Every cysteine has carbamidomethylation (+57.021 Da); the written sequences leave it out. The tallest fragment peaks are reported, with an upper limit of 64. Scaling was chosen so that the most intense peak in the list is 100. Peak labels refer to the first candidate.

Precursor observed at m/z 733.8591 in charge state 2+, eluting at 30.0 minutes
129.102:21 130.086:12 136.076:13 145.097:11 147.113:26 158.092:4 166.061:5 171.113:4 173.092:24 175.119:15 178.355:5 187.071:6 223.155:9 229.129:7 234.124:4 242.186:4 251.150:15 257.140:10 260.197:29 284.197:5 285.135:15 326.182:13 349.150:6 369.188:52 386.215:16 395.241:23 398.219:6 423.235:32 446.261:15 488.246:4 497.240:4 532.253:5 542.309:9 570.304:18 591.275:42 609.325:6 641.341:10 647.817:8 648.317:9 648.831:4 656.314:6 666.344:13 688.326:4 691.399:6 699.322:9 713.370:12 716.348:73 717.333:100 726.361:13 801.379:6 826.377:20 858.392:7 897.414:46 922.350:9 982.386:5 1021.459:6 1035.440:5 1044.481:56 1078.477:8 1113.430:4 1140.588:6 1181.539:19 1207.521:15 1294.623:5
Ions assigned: y9 1044.481, y8 897.414, y10(2+) 591.275, b4 423.235, y2 260.197, y1 147.113, b2 173.092, a4 395.241, y1-H2O 129.102, y7 826.377, y10 1181.539, b5 570.304, HF internal 285.135, b11 1207.521, LH internal 251.150, y4 446.261, Imm-Y 136.076, y6 666.344, y1-NH3 130.086, a2 145.097, b6 641.341, HF-CO internal 257.140, y11(2+) 13C 648.317, a5 542.309, LH-CO internal 223.155, y11(2+) 647.817, b10 1078.477, b8 858.392, GE internal 187.071, b9 1021.459, y5 609.325, b7 801.379, LHF internal 398.219, y11 1294.623, y2-H2O 242.186
Call: TALHFACGYGELK
Probability: 0.99
Modified residues: only the fixed ones | Formula: C66H99N17O19S | Theoretical neutral mass: 1465.7024 Da | Mass error: +0.9 ppm | Share of listed intensity explained: 59% | Observed mass: 1465.704 Da

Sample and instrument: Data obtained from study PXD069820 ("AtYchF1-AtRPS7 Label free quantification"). Sample species: Arabidopsis thaliana. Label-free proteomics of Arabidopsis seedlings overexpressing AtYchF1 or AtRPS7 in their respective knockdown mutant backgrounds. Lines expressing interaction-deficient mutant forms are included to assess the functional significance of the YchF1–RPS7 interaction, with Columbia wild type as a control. Sample details: material: whole seedlings; time: 11 days old. The proteins were cleaved with trypsin. Instrument and fragmentation method: Orbitrap Fusion Lumos, HCD.